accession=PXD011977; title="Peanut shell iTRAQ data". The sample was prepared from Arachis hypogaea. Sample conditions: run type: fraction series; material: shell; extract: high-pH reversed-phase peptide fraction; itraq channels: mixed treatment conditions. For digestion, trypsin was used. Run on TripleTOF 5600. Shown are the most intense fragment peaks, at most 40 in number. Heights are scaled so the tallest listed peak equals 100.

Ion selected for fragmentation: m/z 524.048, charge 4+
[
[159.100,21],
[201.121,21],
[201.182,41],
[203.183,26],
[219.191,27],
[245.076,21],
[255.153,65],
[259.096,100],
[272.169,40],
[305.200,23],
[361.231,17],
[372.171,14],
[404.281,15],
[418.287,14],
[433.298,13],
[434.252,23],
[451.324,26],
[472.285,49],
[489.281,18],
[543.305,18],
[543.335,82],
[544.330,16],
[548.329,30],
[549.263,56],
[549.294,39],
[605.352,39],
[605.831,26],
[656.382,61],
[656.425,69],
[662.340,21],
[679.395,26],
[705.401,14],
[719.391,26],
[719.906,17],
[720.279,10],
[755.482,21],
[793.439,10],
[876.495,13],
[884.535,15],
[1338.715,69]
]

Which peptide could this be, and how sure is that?
[iTRAQ8plex]-EDLK[iTRAQ8plex]DEVLASIPR
Confidence in the match: 98%

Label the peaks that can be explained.
| m/z | ion |
|---|---|
| 272.169 | y2 |
| 472.285 | y4 |
| 543.335 | y5 |
| 755.482 | y7 |
| 884.535 | y8 |
| 434.252 | b1 |
| 605.352 | b5(2+) |
| 1338.715 | b6 |

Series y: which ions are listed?
y2, y4, y5, y7 and y8.

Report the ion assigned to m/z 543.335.
Assignment for m/z 543.335: y5, i.e. the last 5 residues (ASIPR), charge 1+.

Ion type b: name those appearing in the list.
b1, b5 and b6.